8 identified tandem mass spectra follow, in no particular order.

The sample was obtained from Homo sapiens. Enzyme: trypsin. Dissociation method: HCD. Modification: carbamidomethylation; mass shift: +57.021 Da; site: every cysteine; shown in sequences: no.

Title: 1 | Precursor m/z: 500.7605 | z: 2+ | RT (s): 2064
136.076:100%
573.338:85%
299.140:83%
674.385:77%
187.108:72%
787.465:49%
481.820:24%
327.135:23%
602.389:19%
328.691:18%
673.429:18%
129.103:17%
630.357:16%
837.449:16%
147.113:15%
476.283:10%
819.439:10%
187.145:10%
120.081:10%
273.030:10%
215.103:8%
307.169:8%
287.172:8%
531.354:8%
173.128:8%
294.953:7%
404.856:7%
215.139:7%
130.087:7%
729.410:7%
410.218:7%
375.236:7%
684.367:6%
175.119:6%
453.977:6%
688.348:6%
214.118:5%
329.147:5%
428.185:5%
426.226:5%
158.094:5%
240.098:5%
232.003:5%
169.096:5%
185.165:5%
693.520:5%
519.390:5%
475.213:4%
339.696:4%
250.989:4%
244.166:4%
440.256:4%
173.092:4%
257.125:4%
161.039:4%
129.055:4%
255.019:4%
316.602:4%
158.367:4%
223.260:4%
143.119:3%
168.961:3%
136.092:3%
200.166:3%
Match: YYTPTISR [0.90]
Ion assignments: 136.076 -> imm(Y) | 158.094 -> y1-NH3 | 175.119 -> y1 | 187.145 -> int(TI-CO) | 215.139 -> int(TI) | 287.172 -> y5^2 | 299.140 -> a2 | 327.135 -> b2 | 328.691 -> y6-H2O^2 | 375.236 -> y3 | 428.185 -> b3 | 476.283 -> y4 | 573.338 -> y5 | 674.385 -> y6 | 819.439 -> y7-H2O | 837.449 -> y7

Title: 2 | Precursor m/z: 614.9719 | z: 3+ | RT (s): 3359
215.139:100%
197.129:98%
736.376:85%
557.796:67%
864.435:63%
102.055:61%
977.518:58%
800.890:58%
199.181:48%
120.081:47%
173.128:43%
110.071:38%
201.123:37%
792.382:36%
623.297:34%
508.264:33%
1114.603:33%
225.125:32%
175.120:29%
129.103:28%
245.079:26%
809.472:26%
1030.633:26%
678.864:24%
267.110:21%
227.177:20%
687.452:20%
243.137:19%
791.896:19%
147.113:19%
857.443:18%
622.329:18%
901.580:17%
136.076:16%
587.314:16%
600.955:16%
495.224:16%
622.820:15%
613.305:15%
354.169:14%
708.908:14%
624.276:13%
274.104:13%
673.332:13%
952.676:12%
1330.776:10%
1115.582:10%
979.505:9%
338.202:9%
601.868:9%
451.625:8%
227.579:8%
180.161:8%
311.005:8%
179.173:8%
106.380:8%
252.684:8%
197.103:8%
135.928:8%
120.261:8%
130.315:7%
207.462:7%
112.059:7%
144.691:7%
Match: ELEDLEHLQLDFWR [0.99]
Ion assignments: 102.055 -> a1 | 110.071 -> imm(H) | 120.081 -> imm(F) | 175.120 -> y1 | 215.139 -> a2 | 225.125 -> b2-H2O | 243.137 -> b2 | 245.079 -> int(ED) | 267.110 -> int(EH) | 354.169 -> b3-H2O | 495.224 -> int(DLEH) | 508.264 -> y3 | 557.796 -> y8^2 | 613.305 -> y9-H2O^2 | 623.297 -> y4 | 678.864 -> y10^2 | 736.376 -> y5 | 791.896 -> y12-H2O^2 | 792.382 -> y12-NH3^2 | 800.890 -> y12^2 | 857.443 -> y13^2 | 864.435 -> y6 | 977.518 -> y7

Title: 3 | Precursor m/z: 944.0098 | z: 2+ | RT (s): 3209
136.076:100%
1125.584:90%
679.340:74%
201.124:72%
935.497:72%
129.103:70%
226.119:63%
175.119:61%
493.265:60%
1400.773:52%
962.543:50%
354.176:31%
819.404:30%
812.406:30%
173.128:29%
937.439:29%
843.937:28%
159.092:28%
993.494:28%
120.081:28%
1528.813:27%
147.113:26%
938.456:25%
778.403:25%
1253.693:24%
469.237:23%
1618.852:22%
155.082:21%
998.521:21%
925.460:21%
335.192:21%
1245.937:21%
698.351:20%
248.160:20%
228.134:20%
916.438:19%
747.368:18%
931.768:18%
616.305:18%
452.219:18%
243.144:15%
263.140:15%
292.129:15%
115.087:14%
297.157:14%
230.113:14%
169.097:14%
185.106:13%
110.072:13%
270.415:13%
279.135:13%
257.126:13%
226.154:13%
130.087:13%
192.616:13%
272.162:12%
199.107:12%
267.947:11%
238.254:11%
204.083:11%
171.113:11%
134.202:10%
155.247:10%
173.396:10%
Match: SLASQFKYALVWGTSTK [0.99]
Ion assignments: 120.081 -> imm(F) | 129.103 -> y1-H2O | 130.087 -> y1-NH3 | 136.076 -> imm(Y) | 147.113 -> y1 | 159.092 -> imm(W) | 173.128 -> a2 | 201.124 -> b2 | 248.160 -> y2 | 272.162 -> b3 | 335.192 -> y3 | 469.237 -> b5-H2O | 493.265 -> y5 | 616.305 -> b6-H2O | 679.340 -> y6 | 778.403 -> y7 | 843.937 -> y15^2 | 925.460 -> b8 | 935.497 -> precursor-NH3^2 | 962.543 -> y9 | 1125.584 -> y10 | 1253.693 -> y11 | 1400.773 -> y12 | 1528.813 -> y13

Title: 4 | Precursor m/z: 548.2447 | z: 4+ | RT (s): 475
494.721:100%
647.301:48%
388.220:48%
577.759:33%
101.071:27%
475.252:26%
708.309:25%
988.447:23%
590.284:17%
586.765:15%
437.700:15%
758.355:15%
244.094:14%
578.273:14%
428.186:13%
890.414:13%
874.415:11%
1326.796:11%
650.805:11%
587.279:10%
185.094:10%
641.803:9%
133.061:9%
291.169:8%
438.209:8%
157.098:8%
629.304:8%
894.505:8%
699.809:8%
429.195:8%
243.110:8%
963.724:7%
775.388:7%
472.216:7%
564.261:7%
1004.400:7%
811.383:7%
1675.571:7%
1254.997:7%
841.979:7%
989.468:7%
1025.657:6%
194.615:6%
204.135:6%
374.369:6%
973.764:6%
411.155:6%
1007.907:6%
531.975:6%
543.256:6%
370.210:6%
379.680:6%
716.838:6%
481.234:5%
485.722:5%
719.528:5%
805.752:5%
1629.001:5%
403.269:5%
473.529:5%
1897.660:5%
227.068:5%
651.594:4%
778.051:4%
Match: GGQAHHGTQNPSQDQGN[+0.9840]SPSGK [0.99]
Ion assignments: 101.071 -> imm(Q) | 157.098 -> int(PS-CO) | 185.094 -> int(PS) | 194.615 -> y4^2 | 204.135 -> y2 | 243.110 -> b3 | 244.094 -> int(QD) | 291.169 -> y3 | 370.210 -> y4-H2O | 388.220 -> y4 | 429.195 -> b9-NH3^2 | 437.700 -> b9^2 | 475.252 -> y5 | 485.722 -> b10-H2O^2 | 494.721 -> b10^2 | 543.256 -> b11^2 | 577.759 -> b12-H2O^2 | 586.765 -> b12^2 | 590.284 -> y6 | 629.304 -> y7-H2O | 641.803 -> b13-H2O^2 | 647.301 -> y7 | 650.805 -> b13^2 | 699.809 -> b14-NH3^2 | 708.309 -> b14^2 | 988.447 -> b10

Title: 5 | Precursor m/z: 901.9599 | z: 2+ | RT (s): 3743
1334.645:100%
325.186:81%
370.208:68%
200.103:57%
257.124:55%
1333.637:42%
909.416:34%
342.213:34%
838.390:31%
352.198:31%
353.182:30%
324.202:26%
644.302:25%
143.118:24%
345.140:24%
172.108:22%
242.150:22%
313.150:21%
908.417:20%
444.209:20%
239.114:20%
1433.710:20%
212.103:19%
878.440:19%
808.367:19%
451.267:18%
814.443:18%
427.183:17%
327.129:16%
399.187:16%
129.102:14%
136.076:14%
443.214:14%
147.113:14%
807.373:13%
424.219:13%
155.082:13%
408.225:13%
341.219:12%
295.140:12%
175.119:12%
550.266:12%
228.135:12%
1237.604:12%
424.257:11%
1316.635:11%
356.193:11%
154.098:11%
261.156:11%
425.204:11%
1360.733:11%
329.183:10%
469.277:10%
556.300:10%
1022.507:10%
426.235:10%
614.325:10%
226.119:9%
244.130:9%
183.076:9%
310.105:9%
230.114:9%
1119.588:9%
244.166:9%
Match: QAGIVPNTITYGYYNK at M+1 [0.90]
Ion assignments: 129.102 -> y1-H2O | 136.076 -> imm(Y) | 147.113 -> y1 | 172.108 -> a2 | 183.076 -> b2-NH3 | 200.103 -> b2 | 239.114 -> b3-H2O | 242.150 -> int(AGI) | 244.130 -> y2-NH3 | 257.124 -> b3 | 261.156 -> y2 | 295.140 -> int(PNT-H2O) | 313.150 -> int(PNT) | 329.183 -> int(NTI) | 341.219 -> int(AGIV) | 342.213 -> a4 | 352.198 -> b4-H2O | 353.182 -> b4-NH3 | 370.208 -> b4 | 424.219 -> y3 | 424.257 -> int(IVPN) | 426.235 -> int(PNTI) | 451.267 -> b5-H2O | 469.277 -> b5 | 644.302 -> y5 | 807.373 -> y6 | 908.417 -> y7 | 909.416 -> y7 isotope | 1333.637 -> y11 | 1334.645 -> y11 isotope

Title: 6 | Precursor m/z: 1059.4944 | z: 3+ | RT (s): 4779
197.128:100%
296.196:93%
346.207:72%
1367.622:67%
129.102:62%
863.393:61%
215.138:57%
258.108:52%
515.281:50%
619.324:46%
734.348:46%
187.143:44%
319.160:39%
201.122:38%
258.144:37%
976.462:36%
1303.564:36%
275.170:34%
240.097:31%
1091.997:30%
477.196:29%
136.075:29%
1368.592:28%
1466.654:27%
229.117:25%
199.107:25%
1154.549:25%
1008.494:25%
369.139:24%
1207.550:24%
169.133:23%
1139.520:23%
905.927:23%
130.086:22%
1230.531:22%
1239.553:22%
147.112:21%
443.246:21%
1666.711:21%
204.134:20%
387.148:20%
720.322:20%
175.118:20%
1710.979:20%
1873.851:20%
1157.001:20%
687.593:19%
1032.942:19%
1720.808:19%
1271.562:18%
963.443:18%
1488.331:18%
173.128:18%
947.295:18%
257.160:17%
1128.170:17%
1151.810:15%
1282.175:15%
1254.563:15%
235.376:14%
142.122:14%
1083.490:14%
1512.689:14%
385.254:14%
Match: LTVEQEFM[+15.9949]SGIDTDKVNNYIEDCIAQK [0.99]
Ion assignments: 129.102 -> y1-H2O | 130.086 -> y1-NH3 | 136.075 -> imm(Y) | 147.112 -> y1 | 173.128 -> int(TV-CO) | 187.143 -> a2 | 197.128 -> b2-H2O | 201.122 -> int(TV) | 215.138 -> b2 | 229.117 -> int(VE) | 240.097 -> int(EQ-H2O) | 257.160 -> y2-H2O | 258.108 -> int(EQ) | 258.144 -> y2-NH3 | 275.170 -> y2 | 296.196 -> b3-H2O | 346.207 -> y3 | 369.139 -> int(EQE-H2O) | 387.148 -> int(EQE) | 443.246 -> b4 | 619.324 -> y5 | 734.348 -> y6 | 863.393 -> y7 | 905.927 -> y15^2 | 963.443 -> y16^2 | 976.462 -> y8 | 1083.490 -> y19-NH3^2 | 1091.997 -> y19^2 | 1139.520 -> y9 | 1157.001 -> y20-NH3^2 | 1230.531 -> y21-NH3^2 | 1303.564 -> y22^2 | 1367.622 -> y11

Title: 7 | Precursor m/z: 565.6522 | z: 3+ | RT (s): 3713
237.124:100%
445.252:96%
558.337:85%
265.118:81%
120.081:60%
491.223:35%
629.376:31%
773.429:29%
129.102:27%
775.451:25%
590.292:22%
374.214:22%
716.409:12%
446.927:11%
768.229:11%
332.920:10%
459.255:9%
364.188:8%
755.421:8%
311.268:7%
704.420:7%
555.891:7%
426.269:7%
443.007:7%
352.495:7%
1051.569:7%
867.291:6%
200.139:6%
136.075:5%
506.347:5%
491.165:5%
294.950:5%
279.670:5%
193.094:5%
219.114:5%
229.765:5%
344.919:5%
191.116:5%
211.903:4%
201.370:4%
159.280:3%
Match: AKMILFAFGSALAQAR [0.99]
Ion assignments: 120.081 -> imm(F) | 191.116 -> int(FA-CO) | 200.139 -> b2 | 219.114 -> int(FA) | 279.670 -> y5^2 | 374.214 -> y3 | 445.252 -> y4 | 558.337 -> y5 | 629.376 -> y6 | 704.420 -> b6 | 716.409 -> y7 | 755.421 -> y8-H2O | 773.429 -> y8 | 775.451 -> b7

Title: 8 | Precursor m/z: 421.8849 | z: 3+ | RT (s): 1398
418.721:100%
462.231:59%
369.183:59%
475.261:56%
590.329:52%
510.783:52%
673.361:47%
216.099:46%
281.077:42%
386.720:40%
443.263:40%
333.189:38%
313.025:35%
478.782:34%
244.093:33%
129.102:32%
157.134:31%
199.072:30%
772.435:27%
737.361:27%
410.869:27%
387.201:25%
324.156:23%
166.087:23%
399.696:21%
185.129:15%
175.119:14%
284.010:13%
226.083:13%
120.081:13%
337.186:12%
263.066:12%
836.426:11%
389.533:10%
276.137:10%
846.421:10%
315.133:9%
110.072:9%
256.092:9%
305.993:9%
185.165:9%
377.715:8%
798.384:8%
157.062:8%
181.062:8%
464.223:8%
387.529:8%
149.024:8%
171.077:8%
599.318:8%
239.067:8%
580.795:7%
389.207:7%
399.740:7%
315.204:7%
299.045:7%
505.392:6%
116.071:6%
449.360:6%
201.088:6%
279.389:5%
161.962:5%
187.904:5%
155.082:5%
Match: NEAIVM[+15.9949]KEASR [0.99]
Ion assignments: 157.134 -> int(AI-CO) | 175.119 -> y1 | 185.129 -> int(AI) | 201.088 -> int(EA) | 216.099 -> a2 | 226.083 -> b2-H2O | 244.093 -> b2 | 276.137 -> int(M[+15.9949]K) | 315.133 -> b3 | 333.189 -> y3 | 337.186 -> y6-CH4SO^2 | 369.183 -> y6^2 | 386.720 -> y7-CH4SO^2 | 418.721 -> y7^2 | 443.263 -> y8-CH4SO^2 | 462.231 -> y4 | 475.261 -> y8^2 | 478.782 -> y9-CH4SO^2 | 510.783 -> y9^2 | 590.329 -> y5 | 673.361 -> y6-CH4SO | 737.361 -> y6 | 772.435 -> y7-CH4SO | 836.426 -> y7